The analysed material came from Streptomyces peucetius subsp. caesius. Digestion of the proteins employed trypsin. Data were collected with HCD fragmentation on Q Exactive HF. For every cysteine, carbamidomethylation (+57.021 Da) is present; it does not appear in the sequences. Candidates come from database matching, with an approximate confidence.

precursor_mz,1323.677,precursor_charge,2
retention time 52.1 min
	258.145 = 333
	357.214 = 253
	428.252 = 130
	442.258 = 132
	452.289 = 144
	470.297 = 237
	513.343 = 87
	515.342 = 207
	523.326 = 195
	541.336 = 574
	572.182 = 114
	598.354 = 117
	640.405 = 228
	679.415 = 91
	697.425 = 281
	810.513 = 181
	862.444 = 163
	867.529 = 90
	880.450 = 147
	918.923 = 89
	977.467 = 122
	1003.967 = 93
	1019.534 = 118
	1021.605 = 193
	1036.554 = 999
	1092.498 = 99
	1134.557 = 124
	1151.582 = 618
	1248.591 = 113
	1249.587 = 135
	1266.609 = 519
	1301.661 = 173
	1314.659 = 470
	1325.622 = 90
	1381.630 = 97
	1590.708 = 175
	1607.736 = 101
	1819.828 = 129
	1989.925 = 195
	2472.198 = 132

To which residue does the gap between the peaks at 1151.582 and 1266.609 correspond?
The gap is 115.027, which matches aspartate (D), residue mass 115.027.

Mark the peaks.
515.342 [y(4)] | 1036.554 [y(9)] | 1151.582 [y(10)] | 1266.609 [y(11)] | 1381.630 [y(12)] | 1607.736 [y(14)] | 918.923 [y(17)^2+] | 1003.967 [y(19)^2+] | 258.145 [b(3)] | 357.214 [b(4)] | 470.297 [b(5)] | 541.336 [b(6)] | 640.405 [b(7)] | 697.425 [b(8)] | 810.513 [b(9)] | 867.529 [b(10)] | 1019.534 [y(9)-17] | 1134.557 [y(10)-17] | 1248.591 [y(11)-18] | 1249.587 [y(11)-17] | 1590.708 [y(14)-17] | 1989.925 [y(19)-17] | 452.289 [b(5)-18] | 523.326 [b(6)-18] | 679.415 [b(8)-18] | 1021.605 [b(12)-18] | 513.343 [a(6)] | 1314.659 [p-18^2+] | 572.182 [PEDDD internal]

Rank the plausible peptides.
1. SAVVLAVGLGTAPEDDDAYGTEALRR (99%)